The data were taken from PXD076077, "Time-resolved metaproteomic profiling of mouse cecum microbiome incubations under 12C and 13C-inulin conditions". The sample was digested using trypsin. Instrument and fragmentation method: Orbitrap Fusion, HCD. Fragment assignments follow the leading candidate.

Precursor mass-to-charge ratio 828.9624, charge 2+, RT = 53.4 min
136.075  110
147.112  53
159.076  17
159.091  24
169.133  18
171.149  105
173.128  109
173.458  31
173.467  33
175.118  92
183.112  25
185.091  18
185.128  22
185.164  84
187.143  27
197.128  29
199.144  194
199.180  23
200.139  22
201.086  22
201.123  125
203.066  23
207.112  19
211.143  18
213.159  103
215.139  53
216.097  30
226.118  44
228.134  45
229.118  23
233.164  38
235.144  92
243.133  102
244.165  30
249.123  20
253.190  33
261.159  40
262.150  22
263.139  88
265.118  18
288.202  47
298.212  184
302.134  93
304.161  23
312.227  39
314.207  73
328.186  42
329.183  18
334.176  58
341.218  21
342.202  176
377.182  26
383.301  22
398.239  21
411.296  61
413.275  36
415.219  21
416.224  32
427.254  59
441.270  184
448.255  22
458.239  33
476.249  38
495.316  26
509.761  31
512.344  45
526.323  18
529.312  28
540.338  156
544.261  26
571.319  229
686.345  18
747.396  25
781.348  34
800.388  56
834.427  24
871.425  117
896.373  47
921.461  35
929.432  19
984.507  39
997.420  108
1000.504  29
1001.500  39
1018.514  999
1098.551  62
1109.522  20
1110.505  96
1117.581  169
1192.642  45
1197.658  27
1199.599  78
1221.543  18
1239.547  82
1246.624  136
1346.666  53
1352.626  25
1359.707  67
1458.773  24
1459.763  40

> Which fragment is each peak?
171.149: a2; 175.118: y1; 199.144: b2; 288.202: y2; 298.212: b3; 312.227: int VVL; 342.202: int VLE; 383.301: a4; 411.296: b4; 441.270: int VVLE; 509.761: y10(2+); 512.344: a5; 540.338: b5; 747.396: y7; 834.427: y8; 921.461: y9; 1000.504: y10-18; 1018.514: y10; 1117.581: y11; 1246.624: y12; 1359.707: y13; 1458.773: y14

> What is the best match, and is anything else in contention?
VVVLEVPSSGSVSELR
Confidence: firm, 99%
Close rivals: none